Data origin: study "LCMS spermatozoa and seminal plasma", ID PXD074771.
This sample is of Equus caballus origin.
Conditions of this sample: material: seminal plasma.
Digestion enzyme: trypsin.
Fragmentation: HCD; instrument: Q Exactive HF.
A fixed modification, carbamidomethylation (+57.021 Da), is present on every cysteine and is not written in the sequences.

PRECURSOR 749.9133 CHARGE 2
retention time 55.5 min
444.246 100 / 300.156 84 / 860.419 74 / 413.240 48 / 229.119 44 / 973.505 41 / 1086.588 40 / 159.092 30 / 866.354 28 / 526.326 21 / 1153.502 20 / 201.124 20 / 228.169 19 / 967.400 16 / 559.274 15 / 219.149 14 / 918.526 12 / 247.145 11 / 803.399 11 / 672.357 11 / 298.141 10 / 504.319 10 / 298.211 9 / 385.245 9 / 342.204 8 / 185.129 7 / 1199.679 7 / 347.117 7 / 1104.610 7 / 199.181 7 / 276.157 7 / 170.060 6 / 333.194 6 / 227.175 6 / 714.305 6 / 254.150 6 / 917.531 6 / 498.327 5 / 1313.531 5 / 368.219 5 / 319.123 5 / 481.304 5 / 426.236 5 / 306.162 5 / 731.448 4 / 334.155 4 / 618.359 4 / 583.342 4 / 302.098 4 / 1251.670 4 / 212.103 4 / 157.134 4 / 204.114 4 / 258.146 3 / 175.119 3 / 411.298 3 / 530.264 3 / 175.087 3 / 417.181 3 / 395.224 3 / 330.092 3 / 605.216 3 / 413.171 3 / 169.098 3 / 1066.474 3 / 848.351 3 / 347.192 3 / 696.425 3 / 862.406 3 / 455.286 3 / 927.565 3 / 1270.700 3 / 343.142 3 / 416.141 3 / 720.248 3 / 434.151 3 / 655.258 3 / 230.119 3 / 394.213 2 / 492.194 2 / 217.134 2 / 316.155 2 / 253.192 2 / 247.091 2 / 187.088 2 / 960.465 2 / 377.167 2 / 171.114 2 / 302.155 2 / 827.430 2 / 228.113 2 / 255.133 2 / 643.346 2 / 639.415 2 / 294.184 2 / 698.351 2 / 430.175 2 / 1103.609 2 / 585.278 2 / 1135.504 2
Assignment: DLAILLGMLDPAEK - 99%
Monoisotopic mass: 1497.8113 Da; Intensity explained: 63%; Bond coverage: 11 of 13; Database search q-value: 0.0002
Annotation: internal LA-CO 157.134; internal PA 169.098; internal LG 171.114; internal LA 185.129; internal IL-CO 199.181; a2 201.124; internal IL 227.175; b2 229.119; y2-H2O 258.146; y2 276.157; internal PAE 298.141; internal LAI 298.211; b3 300.156; internal LGM 302.155; y3 347.192; a4 385.245; internal LAIL 411.298; b4 413.240; internal GMLD 417.181; y4-H2O 426.236; y4 444.246; a5 498.327; b5 526.326; y5 559.274; y6 672.357; b7 696.425; y7 803.399; y8 860.419; y9 973.505; y10 1086.588; y11 1199.679; y12 1270.700